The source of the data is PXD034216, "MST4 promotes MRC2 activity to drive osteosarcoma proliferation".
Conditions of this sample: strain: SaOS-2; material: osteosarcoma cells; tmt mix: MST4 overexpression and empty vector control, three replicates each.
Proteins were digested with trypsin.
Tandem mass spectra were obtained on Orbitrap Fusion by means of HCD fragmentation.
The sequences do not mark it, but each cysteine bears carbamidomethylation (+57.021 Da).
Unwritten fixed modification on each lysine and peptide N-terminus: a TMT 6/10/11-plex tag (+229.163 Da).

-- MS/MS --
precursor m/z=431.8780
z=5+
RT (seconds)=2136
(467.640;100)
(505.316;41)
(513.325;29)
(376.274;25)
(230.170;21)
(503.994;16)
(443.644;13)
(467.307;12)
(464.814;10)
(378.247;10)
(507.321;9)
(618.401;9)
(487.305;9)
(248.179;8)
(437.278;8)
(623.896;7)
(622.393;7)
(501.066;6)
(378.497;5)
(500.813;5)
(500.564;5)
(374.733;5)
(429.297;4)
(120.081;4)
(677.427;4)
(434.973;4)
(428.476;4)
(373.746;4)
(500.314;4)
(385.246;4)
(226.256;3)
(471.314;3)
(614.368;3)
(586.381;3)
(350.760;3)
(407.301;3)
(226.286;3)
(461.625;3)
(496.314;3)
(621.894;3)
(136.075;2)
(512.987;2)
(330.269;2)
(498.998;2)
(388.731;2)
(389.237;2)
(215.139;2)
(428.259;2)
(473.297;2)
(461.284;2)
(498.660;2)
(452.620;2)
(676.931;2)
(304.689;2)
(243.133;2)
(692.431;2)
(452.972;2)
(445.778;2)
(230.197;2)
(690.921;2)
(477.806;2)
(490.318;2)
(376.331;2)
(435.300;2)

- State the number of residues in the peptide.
  It has 10 residues.

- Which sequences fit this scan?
  LKLDKDHLEK - 99%

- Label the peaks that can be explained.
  {"y1": 376.274, "y2": 505.316, "y3": 618.401, "b2++": 350.760, "b3++": 407.301, "b4++": 464.814, "b5+++": 429.297, "b6+++": 467.640, "b7+++": 513.325, "y2-H2O": 487.305, "precursor-NH3^5": 428.476, "int(LE-CO)": 215.139, "int(LE)": 243.133, "whole tag": 230.170}

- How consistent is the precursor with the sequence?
  A theoretical m/z of 431.8782 puts the error at -0.5 ppm.

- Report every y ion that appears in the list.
  y1, y2 and y3.